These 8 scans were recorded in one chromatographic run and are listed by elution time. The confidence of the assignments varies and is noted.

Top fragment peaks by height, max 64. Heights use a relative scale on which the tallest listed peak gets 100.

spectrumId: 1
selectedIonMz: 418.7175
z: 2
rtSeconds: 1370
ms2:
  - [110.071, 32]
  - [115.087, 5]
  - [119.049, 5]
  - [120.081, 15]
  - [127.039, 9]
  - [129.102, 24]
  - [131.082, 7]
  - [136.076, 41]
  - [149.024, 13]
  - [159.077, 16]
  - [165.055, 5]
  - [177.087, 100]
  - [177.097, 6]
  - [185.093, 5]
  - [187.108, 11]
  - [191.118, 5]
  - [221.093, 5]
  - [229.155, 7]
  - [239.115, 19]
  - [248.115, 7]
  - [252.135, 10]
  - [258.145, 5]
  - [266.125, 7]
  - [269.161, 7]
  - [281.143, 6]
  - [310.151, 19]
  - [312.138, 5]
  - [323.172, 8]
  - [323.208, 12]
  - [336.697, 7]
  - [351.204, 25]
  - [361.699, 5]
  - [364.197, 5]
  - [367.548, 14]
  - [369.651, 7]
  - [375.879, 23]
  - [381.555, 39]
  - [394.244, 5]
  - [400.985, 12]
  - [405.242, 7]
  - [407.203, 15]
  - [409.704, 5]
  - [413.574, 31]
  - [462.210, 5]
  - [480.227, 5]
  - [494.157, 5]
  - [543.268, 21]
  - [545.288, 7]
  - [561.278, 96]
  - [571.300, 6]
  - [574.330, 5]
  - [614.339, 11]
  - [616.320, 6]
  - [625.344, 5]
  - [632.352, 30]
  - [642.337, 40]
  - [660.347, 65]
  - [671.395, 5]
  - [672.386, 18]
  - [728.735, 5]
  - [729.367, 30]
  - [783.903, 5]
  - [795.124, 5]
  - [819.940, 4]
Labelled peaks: imm H = 110.071, y2-H2O = 159.077, y2 = 177.087, internal-VS = 187.108, b2 = 239.115, internal-PPG = 252.135, y3-H2O = 258.145, b6(2+) = 281.143, b3 = 310.151, internal-APPG = 323.172, internal-PPGV = 351.204, b4 = 407.203, b6-H2O = 543.268, b6 = 561.278, a7 = 632.352, b7-H2O = 642.337, b7 = 660.347, b8-H2O = 729.367
Possible peptides:
1. HTAPPGVSA | 0.90
Neutral mass: 835.420 Da

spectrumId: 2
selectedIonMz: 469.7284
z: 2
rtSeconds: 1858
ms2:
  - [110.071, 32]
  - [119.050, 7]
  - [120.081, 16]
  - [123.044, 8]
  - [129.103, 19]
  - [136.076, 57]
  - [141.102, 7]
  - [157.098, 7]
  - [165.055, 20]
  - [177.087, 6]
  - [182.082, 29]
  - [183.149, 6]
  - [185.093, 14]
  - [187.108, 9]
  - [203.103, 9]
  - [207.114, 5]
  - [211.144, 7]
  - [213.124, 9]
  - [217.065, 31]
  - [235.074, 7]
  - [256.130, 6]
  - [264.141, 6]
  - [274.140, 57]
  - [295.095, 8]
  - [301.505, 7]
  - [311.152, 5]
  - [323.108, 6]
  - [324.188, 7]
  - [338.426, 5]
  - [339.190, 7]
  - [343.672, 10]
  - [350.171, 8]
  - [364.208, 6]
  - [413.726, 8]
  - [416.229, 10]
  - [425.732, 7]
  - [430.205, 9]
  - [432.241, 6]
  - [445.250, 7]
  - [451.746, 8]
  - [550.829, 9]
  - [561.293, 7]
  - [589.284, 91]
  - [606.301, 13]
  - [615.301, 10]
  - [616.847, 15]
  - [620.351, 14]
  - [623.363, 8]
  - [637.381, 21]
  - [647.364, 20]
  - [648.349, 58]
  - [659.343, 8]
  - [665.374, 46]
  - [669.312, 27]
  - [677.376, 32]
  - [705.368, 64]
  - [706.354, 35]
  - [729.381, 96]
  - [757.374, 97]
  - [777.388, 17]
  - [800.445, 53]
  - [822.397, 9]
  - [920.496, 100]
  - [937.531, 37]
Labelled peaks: imm Y = 136.076, y1 = 182.082, b2 = 187.108, b3-H2O = 256.130, b3 = 274.140, y3 = 350.171, a6 = 561.293, b6 = 589.284, a8 = 729.381, b8 = 757.374
Possible peptides:
1. SVSSDLAPY | 0.30
Neutral mass: 937.442 Da

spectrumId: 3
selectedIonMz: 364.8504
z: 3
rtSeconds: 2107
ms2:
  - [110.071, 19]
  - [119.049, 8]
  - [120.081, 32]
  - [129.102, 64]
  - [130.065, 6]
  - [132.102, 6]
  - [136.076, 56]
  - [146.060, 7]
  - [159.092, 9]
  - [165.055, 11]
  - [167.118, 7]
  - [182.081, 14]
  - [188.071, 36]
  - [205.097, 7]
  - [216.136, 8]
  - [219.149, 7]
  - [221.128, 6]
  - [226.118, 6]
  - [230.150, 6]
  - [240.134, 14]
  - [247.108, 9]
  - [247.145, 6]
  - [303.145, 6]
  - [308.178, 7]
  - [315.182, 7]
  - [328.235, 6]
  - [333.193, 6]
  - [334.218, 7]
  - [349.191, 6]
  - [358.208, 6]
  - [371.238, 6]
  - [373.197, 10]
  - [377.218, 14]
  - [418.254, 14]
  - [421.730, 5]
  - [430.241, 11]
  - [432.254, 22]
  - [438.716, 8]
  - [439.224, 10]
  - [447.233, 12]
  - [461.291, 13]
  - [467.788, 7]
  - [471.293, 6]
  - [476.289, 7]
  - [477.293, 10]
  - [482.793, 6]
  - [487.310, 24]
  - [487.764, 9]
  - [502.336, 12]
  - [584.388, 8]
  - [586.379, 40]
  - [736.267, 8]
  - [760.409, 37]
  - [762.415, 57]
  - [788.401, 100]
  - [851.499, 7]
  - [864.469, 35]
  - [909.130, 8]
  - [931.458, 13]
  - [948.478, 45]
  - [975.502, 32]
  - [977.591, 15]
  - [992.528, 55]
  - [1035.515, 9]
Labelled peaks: imm H = 110.071, imm F = 120.081, y2 = 303.145, y4(2+) = 308.178, y5-NH3(2+) = 373.197, y6(2+) = 439.224, y5 = 762.415, y7-NH3 = 931.458, y7 = 948.478, y8 = 1035.515
Possible peptides:
1. GSADFRRHF | 0.95
Neutral mass: 1091.529 Da

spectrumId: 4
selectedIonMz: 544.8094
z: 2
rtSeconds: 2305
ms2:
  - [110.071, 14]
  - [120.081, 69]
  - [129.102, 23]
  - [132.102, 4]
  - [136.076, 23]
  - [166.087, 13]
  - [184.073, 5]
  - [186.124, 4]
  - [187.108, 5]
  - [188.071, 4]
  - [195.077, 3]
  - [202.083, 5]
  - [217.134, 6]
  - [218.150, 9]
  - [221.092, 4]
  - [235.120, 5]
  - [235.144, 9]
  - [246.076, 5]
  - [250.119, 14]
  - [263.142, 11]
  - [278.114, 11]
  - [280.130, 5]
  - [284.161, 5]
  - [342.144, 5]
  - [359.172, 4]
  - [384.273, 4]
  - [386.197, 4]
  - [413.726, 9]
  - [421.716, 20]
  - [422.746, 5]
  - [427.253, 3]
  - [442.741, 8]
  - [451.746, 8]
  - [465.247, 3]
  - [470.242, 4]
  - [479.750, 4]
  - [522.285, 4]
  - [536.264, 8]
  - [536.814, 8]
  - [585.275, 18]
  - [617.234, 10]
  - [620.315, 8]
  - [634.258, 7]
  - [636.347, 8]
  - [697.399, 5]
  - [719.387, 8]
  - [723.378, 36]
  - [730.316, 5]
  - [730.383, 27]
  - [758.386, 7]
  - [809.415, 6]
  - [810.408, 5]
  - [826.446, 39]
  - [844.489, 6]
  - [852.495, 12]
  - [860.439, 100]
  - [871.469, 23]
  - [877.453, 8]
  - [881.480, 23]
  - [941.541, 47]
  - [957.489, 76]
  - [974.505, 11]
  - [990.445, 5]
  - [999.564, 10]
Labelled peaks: imm F = 120.081, a2 = 217.134, y2 = 218.150, b3-NH3 = 342.144, b3 = 359.172, y8(2+) = 422.746, b7 = 758.386, y8 = 844.489, b8 = 871.469, y9 = 941.541, b9 = 999.564
Possible peptides:
1. FPNEKAAIKA | 0.80
Neutral mass: 1087.604 Da

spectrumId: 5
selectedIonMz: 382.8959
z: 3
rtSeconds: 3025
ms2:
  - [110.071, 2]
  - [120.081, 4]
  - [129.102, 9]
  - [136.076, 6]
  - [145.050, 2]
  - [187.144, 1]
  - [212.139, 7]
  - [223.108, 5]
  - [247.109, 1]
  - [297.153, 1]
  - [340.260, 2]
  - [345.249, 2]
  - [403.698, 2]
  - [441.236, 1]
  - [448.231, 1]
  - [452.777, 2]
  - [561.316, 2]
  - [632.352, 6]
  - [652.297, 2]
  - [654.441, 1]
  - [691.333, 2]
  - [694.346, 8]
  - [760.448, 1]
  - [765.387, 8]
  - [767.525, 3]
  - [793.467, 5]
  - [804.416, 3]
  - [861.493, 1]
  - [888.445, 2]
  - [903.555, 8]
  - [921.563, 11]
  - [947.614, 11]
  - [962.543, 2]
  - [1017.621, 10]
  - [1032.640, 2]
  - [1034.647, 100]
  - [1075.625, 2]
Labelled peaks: nothing assigned
Possible peptides: none found
Neutral mass: 1145.666 Da

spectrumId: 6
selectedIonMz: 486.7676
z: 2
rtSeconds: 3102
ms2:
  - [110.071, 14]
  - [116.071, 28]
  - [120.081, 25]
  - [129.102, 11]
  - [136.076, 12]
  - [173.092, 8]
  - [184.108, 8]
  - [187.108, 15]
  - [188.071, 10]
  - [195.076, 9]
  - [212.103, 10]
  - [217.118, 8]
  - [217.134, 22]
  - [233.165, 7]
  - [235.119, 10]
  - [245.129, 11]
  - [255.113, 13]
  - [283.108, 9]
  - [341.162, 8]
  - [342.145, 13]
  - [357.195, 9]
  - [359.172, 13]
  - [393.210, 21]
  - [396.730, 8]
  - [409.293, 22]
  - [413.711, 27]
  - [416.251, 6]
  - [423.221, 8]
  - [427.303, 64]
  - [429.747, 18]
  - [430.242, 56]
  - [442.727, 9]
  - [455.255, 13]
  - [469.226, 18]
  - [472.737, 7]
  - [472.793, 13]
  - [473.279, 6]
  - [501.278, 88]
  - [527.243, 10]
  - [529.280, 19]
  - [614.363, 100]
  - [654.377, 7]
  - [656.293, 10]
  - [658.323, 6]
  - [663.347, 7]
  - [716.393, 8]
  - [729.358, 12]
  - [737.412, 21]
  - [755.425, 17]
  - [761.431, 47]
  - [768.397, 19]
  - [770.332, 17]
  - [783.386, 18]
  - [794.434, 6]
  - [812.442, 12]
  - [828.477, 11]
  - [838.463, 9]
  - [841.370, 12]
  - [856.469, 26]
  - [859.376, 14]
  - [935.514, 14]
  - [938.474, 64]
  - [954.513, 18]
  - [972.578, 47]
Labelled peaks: imm F = 120.081, a2 = 184.108, b2-NH3 = 195.076, b2 = 212.103, b3-H2O = 341.162, b3-NH3 = 342.145, b3 = 359.172, y8(2+) = 429.747, y4 = 430.242, y5 = 501.278, y6 = 614.363, y7 = 761.431
Possible peptides:
1. NPFLAPRSA | 0.98
Neutral mass: 971.521 Da

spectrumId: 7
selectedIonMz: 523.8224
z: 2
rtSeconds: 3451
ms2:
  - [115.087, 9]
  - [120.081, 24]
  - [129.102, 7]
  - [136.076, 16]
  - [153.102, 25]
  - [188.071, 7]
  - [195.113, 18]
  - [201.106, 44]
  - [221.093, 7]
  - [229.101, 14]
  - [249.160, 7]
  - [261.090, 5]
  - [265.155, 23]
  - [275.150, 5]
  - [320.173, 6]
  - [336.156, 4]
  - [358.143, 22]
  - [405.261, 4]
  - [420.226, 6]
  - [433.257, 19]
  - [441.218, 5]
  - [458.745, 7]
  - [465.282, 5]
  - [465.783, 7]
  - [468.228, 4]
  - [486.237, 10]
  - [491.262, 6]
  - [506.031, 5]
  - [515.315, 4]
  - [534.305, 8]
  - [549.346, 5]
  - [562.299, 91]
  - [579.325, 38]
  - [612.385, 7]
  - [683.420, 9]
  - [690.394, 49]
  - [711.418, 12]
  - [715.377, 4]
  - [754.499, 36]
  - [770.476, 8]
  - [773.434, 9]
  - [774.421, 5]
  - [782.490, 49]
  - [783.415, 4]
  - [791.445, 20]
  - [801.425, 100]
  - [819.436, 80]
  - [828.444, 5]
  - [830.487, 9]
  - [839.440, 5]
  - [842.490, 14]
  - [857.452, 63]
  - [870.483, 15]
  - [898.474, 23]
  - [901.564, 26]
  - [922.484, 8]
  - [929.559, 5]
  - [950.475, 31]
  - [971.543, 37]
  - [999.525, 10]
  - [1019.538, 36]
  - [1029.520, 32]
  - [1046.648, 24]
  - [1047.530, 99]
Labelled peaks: imm F = 120.081, y2 = 265.155, b8(2+) = 465.282, b5 = 612.385, b6 = 683.420, a7 = 754.499, b7 = 782.490, a8 = 901.564, b8 = 929.559
Possible peptides:
1. IRKVDAVFV | 0.45
Neutral mass: 1045.630 Da

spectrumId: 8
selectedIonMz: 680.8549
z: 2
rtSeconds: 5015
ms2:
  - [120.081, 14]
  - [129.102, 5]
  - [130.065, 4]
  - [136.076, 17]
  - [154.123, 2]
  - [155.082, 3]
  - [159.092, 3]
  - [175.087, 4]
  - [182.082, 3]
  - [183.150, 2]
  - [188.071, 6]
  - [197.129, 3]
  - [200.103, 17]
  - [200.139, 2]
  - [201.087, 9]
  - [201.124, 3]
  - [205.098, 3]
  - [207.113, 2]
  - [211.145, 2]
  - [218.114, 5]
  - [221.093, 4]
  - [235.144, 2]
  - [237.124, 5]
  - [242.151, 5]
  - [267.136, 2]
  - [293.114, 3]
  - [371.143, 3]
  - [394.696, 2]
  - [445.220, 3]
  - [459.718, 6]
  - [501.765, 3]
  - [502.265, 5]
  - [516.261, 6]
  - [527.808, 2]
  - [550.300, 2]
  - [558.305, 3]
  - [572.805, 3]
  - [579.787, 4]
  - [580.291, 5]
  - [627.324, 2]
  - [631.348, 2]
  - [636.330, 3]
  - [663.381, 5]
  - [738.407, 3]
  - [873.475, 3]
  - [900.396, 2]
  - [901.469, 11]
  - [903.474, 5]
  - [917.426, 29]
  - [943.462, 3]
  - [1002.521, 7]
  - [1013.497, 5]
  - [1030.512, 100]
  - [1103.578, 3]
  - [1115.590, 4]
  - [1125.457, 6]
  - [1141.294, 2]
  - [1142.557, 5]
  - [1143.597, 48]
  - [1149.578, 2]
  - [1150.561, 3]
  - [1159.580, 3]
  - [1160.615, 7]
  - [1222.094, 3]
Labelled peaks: imm Y = 136.076, internal-PG = 155.082, imm W = 159.092, a2 = 183.150, y2-H2O = 200.103, y2-NH3 = 201.087, b2 = 211.145, y2 = 218.114, internal-IQ = 242.151, internal-YE = 293.114, b10-H2O(2+) = 627.324, b10(2+) = 636.330, b6 = 738.407, a7 = 873.475, b7 = 901.469, a8 = 1002.521, b8 = 1030.512, b9 = 1143.597, y9 = 1150.561
Possible peptides:
1. LPGRQWYEIQA | 0.95
Neutral mass: 1359.695 Da

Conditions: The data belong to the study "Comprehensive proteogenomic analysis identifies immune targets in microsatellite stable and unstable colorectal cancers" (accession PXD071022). The specimen is from Homo sapiens. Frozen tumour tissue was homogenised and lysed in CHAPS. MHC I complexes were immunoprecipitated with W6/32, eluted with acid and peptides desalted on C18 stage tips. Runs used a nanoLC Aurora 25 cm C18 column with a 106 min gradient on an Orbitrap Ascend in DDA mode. Sample conditions: material: primary tumor tissue (colon); clinical group: colorectal adenocarcinoma; extract: HLA class I peptides (W6/32 immunoprecipitation). Enzyme: none (no digestion step). Instrument of acquisition: Orbitrap Ascend.